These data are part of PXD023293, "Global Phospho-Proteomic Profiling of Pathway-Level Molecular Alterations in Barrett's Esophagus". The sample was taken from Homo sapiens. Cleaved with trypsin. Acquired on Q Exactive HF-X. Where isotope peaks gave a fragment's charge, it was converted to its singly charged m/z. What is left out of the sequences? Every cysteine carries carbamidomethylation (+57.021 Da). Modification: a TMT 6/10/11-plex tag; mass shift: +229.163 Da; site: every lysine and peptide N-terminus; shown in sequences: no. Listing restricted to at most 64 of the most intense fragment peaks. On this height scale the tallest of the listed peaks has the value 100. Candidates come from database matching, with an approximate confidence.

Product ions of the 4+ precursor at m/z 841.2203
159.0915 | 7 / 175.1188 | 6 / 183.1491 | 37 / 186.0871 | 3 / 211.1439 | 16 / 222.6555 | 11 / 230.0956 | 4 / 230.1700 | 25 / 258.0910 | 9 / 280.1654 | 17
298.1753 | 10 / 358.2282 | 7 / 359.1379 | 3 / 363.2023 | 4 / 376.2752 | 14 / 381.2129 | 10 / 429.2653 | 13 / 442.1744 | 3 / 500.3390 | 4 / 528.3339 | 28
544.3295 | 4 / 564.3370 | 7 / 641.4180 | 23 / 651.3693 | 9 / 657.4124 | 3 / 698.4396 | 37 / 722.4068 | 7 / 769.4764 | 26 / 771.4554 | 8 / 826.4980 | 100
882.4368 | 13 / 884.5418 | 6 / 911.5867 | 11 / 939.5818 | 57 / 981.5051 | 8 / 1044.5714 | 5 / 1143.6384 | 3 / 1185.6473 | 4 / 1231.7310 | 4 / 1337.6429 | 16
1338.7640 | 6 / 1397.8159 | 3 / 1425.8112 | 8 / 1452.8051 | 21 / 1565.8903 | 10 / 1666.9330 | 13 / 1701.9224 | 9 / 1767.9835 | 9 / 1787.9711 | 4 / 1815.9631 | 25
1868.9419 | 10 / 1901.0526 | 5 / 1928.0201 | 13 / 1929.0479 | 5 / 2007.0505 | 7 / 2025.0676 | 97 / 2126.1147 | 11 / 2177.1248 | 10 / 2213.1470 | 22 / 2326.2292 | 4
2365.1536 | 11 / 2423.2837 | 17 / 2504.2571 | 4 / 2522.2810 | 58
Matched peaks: 183.1491 internal LP-CO | 186.0871 internal GAG | 211.1439 internal LP | 230.0956 internal PC-CO | 230.1700 cleaved tag | 258.0910 internal PC | 280.1654 internal PIS-H2O | 298.1753 internal PIS | 358.2282 b1 | 359.1379 internal TPC | 376.2752 y1 | 429.2653 b2 | 500.3390 a3 | 528.3339 b3 | 564.3370 y3 | 641.4180 b4 | 651.3693 y4 | 698.4396 b5 | 722.4068 y5 | 769.4764 b6 | 826.4980 b7 | 882.4368 y6 | 911.5867 a8 | 939.5818 b8 | 981.5051 y7 | 1338.7640 y8 | 1452.8051 y9 | 1565.8903 y10 | 1666.9330 y11 | 1767.9835 y12 | 1928.0201 y13 | 2025.0676 y14 | 2126.1147 y15 | 2213.1470 y16 | 2326.2292 y17 | 2423.2837 y18
Best candidate: QAVLGAGLPISTPCTTINKVCASGMK
P(correct): 0.99
Modified residues: only the fixed ones
Calculated monoisotopic mass: 3360.8540 Da
Precursor error: -0.6 ppm
Intensity explained: 74%
Cleavages seen: 24 of 25
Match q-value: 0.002
From protein: Acetyl-CoA acetyltransferase, mitochondrial (ACAT1, P24752)
Residues: 106-131
Organism: Homo sapiens
Order not shown by the fragments: G24-M25